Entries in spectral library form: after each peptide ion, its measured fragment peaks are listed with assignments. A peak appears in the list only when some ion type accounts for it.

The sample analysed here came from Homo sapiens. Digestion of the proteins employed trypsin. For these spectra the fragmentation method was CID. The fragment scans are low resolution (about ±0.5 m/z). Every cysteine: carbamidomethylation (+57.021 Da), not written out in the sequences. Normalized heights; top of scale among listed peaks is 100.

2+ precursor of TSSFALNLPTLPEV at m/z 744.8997
344.20 50 y3
589.30 13 b6-H2O
607.28 22 b6
655.43 100 y6
656.45 18 y6+i
704.42 16 b7-NH3
705.36 7 b7-NH3+i
721.32 20 b7
722.27 11 b7+i
768.48 40 y7
769.52 16 y7+i
816.48 17 b8-H2O
817.47 29 b8-NH3
818.49 8 b8-NH3+i
834.44 67 b8
835.49 23 b8+i
882.56 41 y8
883.54 16 y8+i
995.66 8 y9
1015.49 7 b10-NH3
1032.68 7 b10
1066.78 6 y10
1128.66 23 b11-NH3
1129.59 7 b11-NH3+i
1145.64 78 b11
1146.68 37 b11+i
How sure: 0.99